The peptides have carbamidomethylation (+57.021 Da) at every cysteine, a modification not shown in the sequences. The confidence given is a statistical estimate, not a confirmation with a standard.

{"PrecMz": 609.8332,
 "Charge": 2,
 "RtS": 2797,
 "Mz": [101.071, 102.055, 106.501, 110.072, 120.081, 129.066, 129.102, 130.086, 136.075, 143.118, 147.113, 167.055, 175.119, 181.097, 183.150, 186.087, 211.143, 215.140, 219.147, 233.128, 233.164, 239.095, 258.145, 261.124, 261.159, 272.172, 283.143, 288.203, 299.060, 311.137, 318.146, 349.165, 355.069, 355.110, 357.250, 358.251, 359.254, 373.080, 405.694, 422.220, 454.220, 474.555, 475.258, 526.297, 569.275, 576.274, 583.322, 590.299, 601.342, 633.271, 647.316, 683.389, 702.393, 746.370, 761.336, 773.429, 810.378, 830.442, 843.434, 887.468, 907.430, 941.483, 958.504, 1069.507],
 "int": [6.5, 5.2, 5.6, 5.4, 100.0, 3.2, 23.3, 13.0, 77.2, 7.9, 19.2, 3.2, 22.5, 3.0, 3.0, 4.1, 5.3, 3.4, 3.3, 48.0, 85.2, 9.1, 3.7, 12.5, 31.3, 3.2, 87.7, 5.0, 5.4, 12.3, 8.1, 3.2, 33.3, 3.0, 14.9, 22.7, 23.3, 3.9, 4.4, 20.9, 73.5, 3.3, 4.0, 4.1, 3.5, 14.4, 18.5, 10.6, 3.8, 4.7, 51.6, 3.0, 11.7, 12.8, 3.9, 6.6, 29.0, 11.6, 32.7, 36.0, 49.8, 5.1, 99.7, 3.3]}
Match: FIAGGATQNAIR
P(correct): 0.99
Mods: none | Molecular formula: C53H87N17O16 | Intensity explained: 34% | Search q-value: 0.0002 | Source protein: Adenosine kinase (AXG93_48s1130, A0A176VX86) | Protein positions: 66-77 | Order not fixed by the main ion series: F1-I2, Q8-A10
Explained peaks: 175.119 [y1], 288.203 [y2], 601.342 [y5], 702.393 [y6], 773.429 [y7], 830.442 [y8], 887.468 [y9], 958.504 [y10], 261.159 [b2], 941.483 [y10-NH3], 233.164 [a2], 186.087 [internal AGG], 101.071 [Q immonium], 120.081 [F immonium]
Probable co-eluting peptide: FYPYGPM[Oxidation]AQK/2 at m/z 609.29, with 147.113 [y1], 311.137 [b2], 590.299 [y5], 647.316 [y6], 810.378 [y7], 907.430 [y8]

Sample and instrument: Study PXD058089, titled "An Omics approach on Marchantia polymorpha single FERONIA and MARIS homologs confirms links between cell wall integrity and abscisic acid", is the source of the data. The sample material stems from Marchantia polymorpha. The sample: run type: fraction series; material: thallus with rhizoids; pooled conditions: Tak-1, Tak-2, Mpfer-1, Mpmri-1; extract: strong cation exchange fractionation; fraction: SCX fraction 7. The protease used was trypsin. Instrument used: Q Exactive Plus. Fragmentation used: HCD.